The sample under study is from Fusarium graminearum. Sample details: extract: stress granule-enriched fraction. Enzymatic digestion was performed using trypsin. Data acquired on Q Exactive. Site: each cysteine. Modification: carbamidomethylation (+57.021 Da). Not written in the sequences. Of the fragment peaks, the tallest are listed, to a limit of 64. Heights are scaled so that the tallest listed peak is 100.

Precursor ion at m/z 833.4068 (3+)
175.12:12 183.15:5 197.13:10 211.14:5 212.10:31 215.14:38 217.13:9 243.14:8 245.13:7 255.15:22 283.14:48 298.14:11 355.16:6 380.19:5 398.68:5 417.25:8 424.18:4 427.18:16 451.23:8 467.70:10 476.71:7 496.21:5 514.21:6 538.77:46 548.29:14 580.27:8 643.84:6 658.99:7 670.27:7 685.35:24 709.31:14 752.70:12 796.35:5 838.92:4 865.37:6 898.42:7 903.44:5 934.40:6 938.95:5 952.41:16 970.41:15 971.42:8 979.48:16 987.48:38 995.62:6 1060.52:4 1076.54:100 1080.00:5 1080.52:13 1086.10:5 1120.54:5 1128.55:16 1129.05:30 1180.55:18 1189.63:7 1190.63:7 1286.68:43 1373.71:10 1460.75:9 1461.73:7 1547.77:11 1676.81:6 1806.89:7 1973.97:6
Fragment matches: 175.12 y1, 417.25 y3, 548.29 y4, 685.35 y5, 979.48 y7, 1076.54 y8, 538.77 y8 2+, 1189.63 y9, 1286.68 y10, 643.84 y10 2+, 1373.71 y11, 1460.75 y12, 1547.77 y13, 1676.81 y14, 838.92 y14 2+, 903.44 y15 2+, 938.95 y16 2+, 1973.97 y17, 987.48 y17 2+, 1128.55 y21 2+, 243.14 b2, 215.14 a2, 183.15 int(IP-CO), 211.14 int(IP), 212.10 int(PGG), 217.13 int(PF-CO), 245.13 int(PF), 283.14 int(PGGA), 298.14 int(PAE), 380.19 int(PGGAP), 427.18 int(PAEE), 451.23 int(PGGAPA), 514.21 int(PAEES), 1129.05 y21 2+ 13C, 1190.63 y9 13C
Peptide call: EIPGGAPAEESSSPLPFFHMLER
Est. probability: 0.99
Modifications: none
Elemental formula: C112H168N28O35S
Precursor error: +1.5 ppm
Intensity explained: 71%
Bond coverage: 16 of 22
Residues whose order the peaks leave open: E1-I2, P3-A6, L21-E22